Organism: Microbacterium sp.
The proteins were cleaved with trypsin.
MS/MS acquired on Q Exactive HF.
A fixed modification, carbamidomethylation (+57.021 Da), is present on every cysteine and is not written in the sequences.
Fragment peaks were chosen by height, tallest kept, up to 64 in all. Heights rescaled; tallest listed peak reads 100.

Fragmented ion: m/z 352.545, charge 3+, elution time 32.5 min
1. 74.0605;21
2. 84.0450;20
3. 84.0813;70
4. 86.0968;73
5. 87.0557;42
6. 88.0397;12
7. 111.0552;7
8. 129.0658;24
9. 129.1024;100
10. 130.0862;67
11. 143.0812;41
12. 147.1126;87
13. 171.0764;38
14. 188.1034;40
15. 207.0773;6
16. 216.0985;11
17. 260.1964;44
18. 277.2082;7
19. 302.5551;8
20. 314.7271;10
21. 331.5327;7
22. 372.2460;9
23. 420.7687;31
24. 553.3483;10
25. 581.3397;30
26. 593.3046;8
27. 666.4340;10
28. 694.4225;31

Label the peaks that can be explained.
[(129.1024, "y(1)-H2O"), (147.1126, "y(1)"), (86.0968, "immonium L/I"), (84.0813, "immonium K-NH3"), (130.0862, "y(1)-NH3"), (260.1964, "y(2)"), (87.0557, "a(1)"), (188.1034, "a(2)"), (420.7687, "y(7)^2+"), (694.4225, "internal-PDRLVL"), (581.3397, "internal-PDRLV"), (74.0605, "y(1)^2+"), (88.0397, "immonium D"), (216.0985, "b(2)"), (314.7271, "y(5)^2+"), (372.2460, "y(6)^2+")]

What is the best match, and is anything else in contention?
#1 NTPDRLVLK 0.99

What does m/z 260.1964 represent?
For m/z 260.1964, the assignment is y(2): the last 2 residues (LK), charge 1+.

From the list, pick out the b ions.
b2.

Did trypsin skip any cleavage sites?
Total missed: 1 (after R5).

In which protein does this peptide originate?
50S ribosomal protein L33 (rpmG, A0ACD4B5S9, Microbacterium maritypicum), residues 32 to 40.